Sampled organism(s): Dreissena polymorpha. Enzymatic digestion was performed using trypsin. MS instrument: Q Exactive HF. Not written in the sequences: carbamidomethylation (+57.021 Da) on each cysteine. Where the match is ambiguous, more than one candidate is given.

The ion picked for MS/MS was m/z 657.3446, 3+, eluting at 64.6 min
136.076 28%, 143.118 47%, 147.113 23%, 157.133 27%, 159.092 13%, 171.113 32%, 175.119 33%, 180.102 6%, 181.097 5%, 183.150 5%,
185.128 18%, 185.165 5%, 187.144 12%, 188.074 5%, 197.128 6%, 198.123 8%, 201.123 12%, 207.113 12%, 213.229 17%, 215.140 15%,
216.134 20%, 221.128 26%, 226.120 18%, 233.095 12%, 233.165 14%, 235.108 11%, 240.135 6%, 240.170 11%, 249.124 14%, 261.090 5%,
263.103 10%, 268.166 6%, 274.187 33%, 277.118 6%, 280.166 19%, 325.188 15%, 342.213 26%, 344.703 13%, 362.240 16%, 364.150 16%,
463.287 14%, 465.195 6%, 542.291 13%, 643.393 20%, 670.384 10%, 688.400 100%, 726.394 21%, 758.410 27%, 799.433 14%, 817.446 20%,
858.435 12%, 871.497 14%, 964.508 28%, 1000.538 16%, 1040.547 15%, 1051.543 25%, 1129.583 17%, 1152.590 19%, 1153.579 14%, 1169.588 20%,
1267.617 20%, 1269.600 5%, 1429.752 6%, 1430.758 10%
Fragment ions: y1 +K (147.113), y3 +SK (362.240), y4 +T (463.287), y6 +PQ (688.400), y6++ (344.703), y7 +E (817.446), y8 +F (964.508), y9 +S (1051.543), y10 +T (1152.590), y11 +D (1267.617), b2 +GL (171.113), b3 +K[Carbamyl] (342.213), b10 (1153.579), y6-H2O (670.384), y7-H2O (799.433), b3-NH3 (325.188), a2 (143.118), internal LT-CO (187.144), internal LT-H2O (197.128), internal PQ-CO (198.123), internal SF-CO (207.113), internal LT (215.140), internal SK (216.134), internal TF-CO (221.128), internal PQ (226.120), internal SF (235.108), internal TF (249.124), internal FD (263.103), internal FE (277.118), internal TFD (364.150), internal TFDT (465.195), internal PQTSK (542.291)
Putative peptide: GLK[Carbamyl]LTFDTSFEPQTSKK (0.90)
PTMs: carbamylation on K3
Formula: C88H140N22O29
Precursor mass error: -1.9 ppm
Matched intensity: 58%
Protein match: Voltage-dependent anion-selective channel protein 2 (DPMN_181893, A0A9D4DEK2)
Organism: Dreissena polymorpha
Observed mass: 1969.012 Da
Order not fixed by the main ion series: G1-L2, L4-F6, P12-Q13, S15-K16